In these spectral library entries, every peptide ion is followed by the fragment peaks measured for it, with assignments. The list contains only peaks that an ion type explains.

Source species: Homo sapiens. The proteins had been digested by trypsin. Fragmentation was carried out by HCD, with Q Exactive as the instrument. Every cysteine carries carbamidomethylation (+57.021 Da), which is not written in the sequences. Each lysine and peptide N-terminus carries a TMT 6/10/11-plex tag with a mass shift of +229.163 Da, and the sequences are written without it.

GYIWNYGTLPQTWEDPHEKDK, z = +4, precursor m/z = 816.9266
101.07, 18 "immonium Q";
110.07, 58 "immonium H";
136.08, 62 "immonium Y";
159.09, 27 "immonium W";
230.17, 100 "intact tag";
327.17, 9 "internal PQT";
376.28, 73 "y1";
450.26, 16 "b2";
563.34, 35 "b3";
606.36, 56 "y6^2";
728.39, 10 "y8^2";
749.42, 23 "b4";
836.44, 9 "internal PHEKD";
845.44, 36 "b5-H2O";
863.46, 41 "b5";
871.95, 11 "y10^2";
984.52, 19 "y12^2";
1026.53, 10 "b6";
1083.55, 8 "b7";
1166.59, 10 "b8-H2O";
1167.57, 8 "b8-NH3";
1184.59, 12 "b8";
1211.72, 15 "y6"
Reliability: firm, 99%

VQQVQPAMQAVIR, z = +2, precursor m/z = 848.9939
101.07, 7 "immonium Q";
112.09, 2 "immonium R-NH3";
158.09, 5 "y1-NH3";
169.10, 4 "internal PA";
175.12, 27 "y1";
228.14, 2 "internal QV";
230.17, 100 "intact tag";
257.13, 2 "internal QQ";
271.18, 5 "y2-NH3";
288.20, 4 "y2";
299.17, 5 "internal QAV";
300.14, 4 "internal PAM";
301.24, 32 "a1";
329.24, 38 "b1";
331.15, 1 "internal AMQ";
387.27, 2 "y3";
428.20, 9 "internal QPAM";
457.30, 23 "b2";
499.23, 8 "internal PAMQA";
557.37, 6 "a3";
585.36, 32 "b3";
598.31, 6 "internal PAMQAV";
656.43, 5 "a4";
684.43, 22 "b4";
784.49, 6 "a5";
788.45, 2 "y7";
795.46, 2 "b5-NH3";
812.48, 40 "b5";
840.48, 9 "prec-NH3^2";
840.99, 11 "prec-NH3^2 M+1";
868.47, 5 "y8-NH3";
885.50, 37 "y8";
980.57, 9 "b7";
996.53, 4 "y9-NH3";
1013.56, 20 "y9";
1111.61, 6 "b8";
1112.63, 19 "y10";
1223.65, 4 "y11-NH3";
1239.66, 2 "b9";
1240.68, 15 "y11";
1310.70, 2 "b10";
1351.73, 10 "y12-NH3";
1368.74, 25 "y12"
Reliability: firm, 99%

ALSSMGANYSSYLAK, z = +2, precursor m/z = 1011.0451
136.08, 16 "immonium Y";
230.17, 100 "intact tag";
243.11, 2 "internal GAN";
273.21, 22 "a1";
278.12, 1 "internal NY";
301.21, 56 "b1";
376.28, 54 "y1";
386.30, 14 "a2";
414.29, 36 "b2";
447.31, 44 "y2";
473.33, 8 "a3";
483.32, 2 "b3-H2O";
501.32, 31 "b3";
560.40, 21 "y3";
570.35, 8 "b4-H2O";
588.36, 33 "b4";
691.40, 9 "a5";
701.39, 6 "b5-H2O";
719.40, 23 "b5";
723.46, 17 "y4";
776.42, 22 "b6";
810.49, 19 "y5";
819.46, 8 "a7";
847.45, 21 "b7";
897.53, 21 "y6";
933.50, 5 "a8";
961.50, 28 "b8";
1002.05, 5 "prec-H2O^2";
1002.54, 11 "prec-NH3^2";
1060.60, 14 "y7";
1096.57, 8 "a9";
1124.57, 15 "b9";
1174.64, 11 "y8";
1183.59, 3 "a10";
1211.61, 11 "b10";
1245.67, 6 "y9";
1280.61, 7 "b11-H2O";
1298.62, 9 "b11";
1302.70, 17 "y10";
1433.72, 13 "y11";
1443.67, 4 "b12-H2O";
1461.68, 10 "b12";
1520.76, 7 "y12";
1557.75, 2 "b13-NH3";
1574.79, 8 "b13";
1607.81, 12 "y13";
1645.80, 5 "b14";
1720.87, 5 "y14"
Reliability: firm, 99%

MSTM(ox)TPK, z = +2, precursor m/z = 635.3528
230.17, 46 "intact tag";
333.22, 7 "a1";
361.21, 11 "b1";
376.28, 10 "y1";
420.25, 3 "a2";
448.24, 6 "b2";
473.33, 40 "y2";
521.30, 5 "a3";
549.29, 8 "b3";
557.35, 2 "y3-NH3";
574.38, 5 "y3";
603.35, 100 "prec-CH4SO^2";
657.41, 5 "y4-CH4SO";
733.38, 10 "b5-CH4SO";
758.46, 4 "y5-CH4SO";
797.37, 2 "b5";
845.50, 9 "y6-CH4SO";
909.49, 1 "y6"
Reliability: firm, 99%